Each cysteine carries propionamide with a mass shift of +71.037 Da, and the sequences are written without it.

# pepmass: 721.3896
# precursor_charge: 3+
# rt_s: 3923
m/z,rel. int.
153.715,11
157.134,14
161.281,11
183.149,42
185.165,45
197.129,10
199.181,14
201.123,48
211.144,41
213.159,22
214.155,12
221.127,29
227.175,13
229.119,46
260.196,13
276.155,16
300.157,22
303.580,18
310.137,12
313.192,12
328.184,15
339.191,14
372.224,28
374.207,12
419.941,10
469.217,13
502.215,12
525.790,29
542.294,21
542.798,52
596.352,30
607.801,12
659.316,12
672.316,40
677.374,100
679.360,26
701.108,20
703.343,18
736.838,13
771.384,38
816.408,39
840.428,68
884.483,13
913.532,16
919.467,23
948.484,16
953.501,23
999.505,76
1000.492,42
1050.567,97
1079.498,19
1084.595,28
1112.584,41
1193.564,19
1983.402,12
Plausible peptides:
- KEEDGIVLDLPLYPAHPQK - 99%
Modified residues: none
Elemental formula: C99H156N24O30
Theoretical neutral mass: 2161.1419 Da
Intensity explained: 45%
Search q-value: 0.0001
Species: Bos taurus
Residues the ladder does not order: K1-D4, G5-I6, P11-L12, P14-H16, P17-K19
Ions assigned: 328.18 = internal-VLD, 339.19 = y(6)^2, 372.22 = y(3), 374.21 = internal-PLY, 469.22 = internal-YPAH, 502.22 = b(4), 525.79 = y(9)^2, 542.29 = internal-PLYPA, 672.32 = b(6), 677.37 = y(6), 679.36 = internal-PLYPAH, 771.38 = b(7), 840.43 = y(7), 884.48 = b(8), 999.51 = b(9), 1050.57 = y(9), 1084.60 = a(10), 1112.58 = b(10)

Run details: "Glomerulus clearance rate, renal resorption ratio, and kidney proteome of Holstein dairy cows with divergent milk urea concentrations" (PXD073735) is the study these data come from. Sample: Bos taurus. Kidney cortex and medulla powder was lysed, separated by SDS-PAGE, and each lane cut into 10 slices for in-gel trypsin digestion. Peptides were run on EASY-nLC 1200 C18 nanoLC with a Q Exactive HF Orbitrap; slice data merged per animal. Experimental condition: strain: German Holstein; material: kidney cortex and medulla; medium: total mixed ration, 15% crude protein. The proteins underwent trypsin digestion. Mass spectrometer used: Q Exactive HF.